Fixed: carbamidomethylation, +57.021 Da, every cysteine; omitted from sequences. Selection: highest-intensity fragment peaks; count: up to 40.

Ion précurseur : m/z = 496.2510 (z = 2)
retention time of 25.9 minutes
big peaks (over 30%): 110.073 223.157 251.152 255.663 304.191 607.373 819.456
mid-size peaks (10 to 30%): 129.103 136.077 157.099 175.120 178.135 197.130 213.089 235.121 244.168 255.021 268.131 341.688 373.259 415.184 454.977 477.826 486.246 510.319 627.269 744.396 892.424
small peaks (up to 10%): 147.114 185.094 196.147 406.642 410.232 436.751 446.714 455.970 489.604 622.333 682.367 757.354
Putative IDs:
* [Carbamyl]-EPDPHVVR | 0.90
Monoisotopic mass: 990.4883 Da
Error: -0.9 ppm
Explained intensity: 39%
Bonds covered: 5 of 7
Protein match: Heterogeneous nuclear ribonucleoprotein U-like protein 1 (HNRNPUL1, Q9BUJ2)
Organism: Homo sapiens
Measured neutral mass: 990.487 Da
Identified fragments: immonium H 110.073, y1 175.120, y4++ 255.663, y5++ 304.191, y3 373.259, y7++ 410.232, y4 510.319, y5 607.373, y7 819.456

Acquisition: Organism(s): Homo sapiens. Fragment ions were generated by HCD.